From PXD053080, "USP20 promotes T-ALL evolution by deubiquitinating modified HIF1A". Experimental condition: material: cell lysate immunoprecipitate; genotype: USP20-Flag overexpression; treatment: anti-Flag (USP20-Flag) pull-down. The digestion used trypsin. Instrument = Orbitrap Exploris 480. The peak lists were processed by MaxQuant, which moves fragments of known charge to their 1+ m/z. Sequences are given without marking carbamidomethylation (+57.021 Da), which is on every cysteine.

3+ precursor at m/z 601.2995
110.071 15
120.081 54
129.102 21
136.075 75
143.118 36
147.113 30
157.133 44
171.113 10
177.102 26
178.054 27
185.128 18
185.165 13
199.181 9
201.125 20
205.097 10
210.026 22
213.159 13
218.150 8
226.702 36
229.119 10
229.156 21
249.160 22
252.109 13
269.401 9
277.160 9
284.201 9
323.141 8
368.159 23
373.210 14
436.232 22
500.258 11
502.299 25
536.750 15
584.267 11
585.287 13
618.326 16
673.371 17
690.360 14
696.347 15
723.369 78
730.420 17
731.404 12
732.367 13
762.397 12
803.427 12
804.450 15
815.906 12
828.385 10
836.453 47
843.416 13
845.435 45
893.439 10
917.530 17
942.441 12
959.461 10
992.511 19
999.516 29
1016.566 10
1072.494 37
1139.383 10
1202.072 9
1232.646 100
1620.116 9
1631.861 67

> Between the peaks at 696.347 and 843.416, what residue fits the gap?
A difference of 147.069 is observed; it matches phenylalanine (F), residue mass 147.068.

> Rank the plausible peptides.
ALNHPYFNDLDNQIK
Assignment confidence: 99%

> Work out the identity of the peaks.
110.071: imm. H
120.081: imm. F
129.102: y1-H2O
136.075: imm. Y
147.113: y1
157.133: a2
185.128: b2
436.232: b4
502.299: y4
536.750: b9++
696.347: b6
730.420: y6
828.385: b14++
843.416: b7
845.435: y7
942.441: y8-NH3
1072.494: b9

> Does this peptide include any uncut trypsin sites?
None.

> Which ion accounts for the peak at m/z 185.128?
It is b2 at m/z 185.128: the first 2 residues (AL), charge 1+.

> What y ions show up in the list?
y1, y4, y6 and y7.